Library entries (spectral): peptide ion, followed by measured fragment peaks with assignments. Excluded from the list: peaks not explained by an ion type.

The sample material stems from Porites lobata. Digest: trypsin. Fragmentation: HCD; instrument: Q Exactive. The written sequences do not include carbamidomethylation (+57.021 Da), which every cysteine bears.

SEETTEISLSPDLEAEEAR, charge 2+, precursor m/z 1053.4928
1659.812	5 [y15]
1558.761	12 [y14]
1429.717	34 [y13]
1316.632	100 [y12]
1298.622	5 [y12-H2O]
1229.600	36 [y11]
1116.516	90 [y10]
1029.483	86 [y9]
932.431	4 [y8]
859.365	8 [b8-H2O]
817.406	18 [y7]
790.345	7 [b7]
772.336	10 [b7-H2O]
704.321	6 [y6]
677.262	14 [b6]
659.251	26 [b6-H2O]
575.279	10 [y5]
548.221	5 [b5]
530.209	12 [b5-H2O]
461.187	5 [internal EETT]
447.172	11 [b4]
429.161	11 [b4-H2O]
375.199	6 [y3]
346.124	10 [b3]
344.181	4 [internal TEI]
332.145	5 [internal ETT]
314.134	7 [internal ETT-H2O]
259.092	5 [internal EE]
246.156	11 [y2]
231.097	8 [internal ET]
217.082	16 [b2]
213.087	5 [internal PD]
203.103	4 [internal TT]
185.092	5 [internal SP]
175.119	7 [y1]
Reliability: 99%

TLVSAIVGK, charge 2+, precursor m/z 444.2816
673.424	19 [y7]
574.356	15 [y6]
487.325	4 [y5]
416.287	3 [y4]
371.229	7 [internal LVSA]
303.202	11 [y3]
272.160	5 [internal SAI]
258.145	3 [internal VSA]
254.150	4 [internal SAI-H2O]
240.134	2 [internal VSA-H2O]
215.139	39 [b2]
213.160	3 [internal LV]
204.134	9 [y2]
197.128	6 [b2-H2O]
187.144	100 [a2]
187.107	3 [y2-NH3]
186.124	2 [y2-H2O]
185.165	5 [internal LV-CO]
147.113	10 [y1]
130.086	6 [y1-NH3]
129.102	9 [y1-H2O]
86.097	66 [imm. L/I]
84.081	8 [imm. K-NH3]
74.061	9 [a1]
72.081	20 [imm. V]
Reliability: 99%

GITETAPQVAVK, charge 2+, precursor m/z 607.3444
1043.573	24 [y10]
942.529	19 [y9]
813.482	70 [y8]
712.435	34 [y7]
641.398	93 [y6]
555.276	11 [b6-H2O]
513.284	18 [y10-H2O^2]
495.293	10 [internal PQVAV]
416.287	10 [y4]
396.224	17 [internal APQV]
383.193	8 [b4-H2O]
332.145	12 [internal TET]
325.187	16 [internal PQV]
321.203	11 [y6^2]
317.218	17 [y3]
314.134	15 [internal TET-H2O]
272.160	62 [b3]
254.150	86 [b3-H2O]
246.181	8 [y2]
231.097	51 [internal TE]
226.118	14 [internal PQ]
213.087	15 [internal TE-H2O]
203.102	38 [internal TE-CO]
171.113	55 [b2]
147.113	50 [y1]
143.118	89 [a2]
130.086	14 [y1-NH3]
129.102	26 [y1-H2O]
86.097	100 [imm. L/I]
84.081	10 [imm. K-NH3]
Reliability: 99%

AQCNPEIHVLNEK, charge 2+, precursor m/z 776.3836
1352.663	37 [y11]
1192.632	24 [y10]
1078.589	100 [y9]
852.492	16 [y7]
739.410	50 [y6]
732.350	13 [y12-NH3^2]
676.835	31 [y11^2]
602.349	18 [y5]
539.797	20 [y9^2]
503.282	37 [y4]
390.198	34 [y3]
360.133	38 [b3]
276.155	19 [y2]
275.081	40 [internal CN]
258.145	21 [y2-H2O]
247.086	11 [internal CN-CO]
243.134	35 [internal EI]
227.102	27 [internal PE]
215.139	17 [internal EI-CO]
200.103	100 [b2]
183.076	43 [b2-NH3]
147.113	32 [y1]
133.043	26 [imm. C(cam)]
130.086	15 [y1-NH3]
129.102	64 [y1-H2O]
110.072	34 [imm. H]
Reliability: 99%